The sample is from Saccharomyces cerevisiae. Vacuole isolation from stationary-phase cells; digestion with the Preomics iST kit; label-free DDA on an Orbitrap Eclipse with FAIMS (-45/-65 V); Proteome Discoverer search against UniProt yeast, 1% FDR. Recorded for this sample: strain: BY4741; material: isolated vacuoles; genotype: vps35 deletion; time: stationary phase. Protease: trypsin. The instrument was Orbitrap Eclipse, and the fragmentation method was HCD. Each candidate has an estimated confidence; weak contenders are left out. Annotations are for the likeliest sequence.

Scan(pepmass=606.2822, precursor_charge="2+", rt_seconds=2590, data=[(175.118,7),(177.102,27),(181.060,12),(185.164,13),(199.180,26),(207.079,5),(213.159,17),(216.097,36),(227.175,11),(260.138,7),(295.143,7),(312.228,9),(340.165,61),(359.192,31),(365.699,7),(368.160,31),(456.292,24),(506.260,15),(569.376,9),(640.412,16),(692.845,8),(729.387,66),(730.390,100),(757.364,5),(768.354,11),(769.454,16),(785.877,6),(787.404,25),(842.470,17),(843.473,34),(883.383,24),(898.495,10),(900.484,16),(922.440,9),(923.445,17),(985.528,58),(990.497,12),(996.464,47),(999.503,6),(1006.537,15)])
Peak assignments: [(216.097, "b2"), (359.192, "y3"), (506.260, "y4"), (768.354, "y6"), (883.383, "y7"), (996.464, "y8")]
Peptide matches: {"SQLDFDFPDK": "99%"}
PTMs: none
Chemical formula: C55H78N12O19
Share of listed intensity explained: 19%
Bonds covered: 5 of 9
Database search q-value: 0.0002
From protein: Transcriptional regulatory protein SIN3 (SIN3, P22579)
Position in protein: 973-982
Precursor neutral mass: 1210.550 Da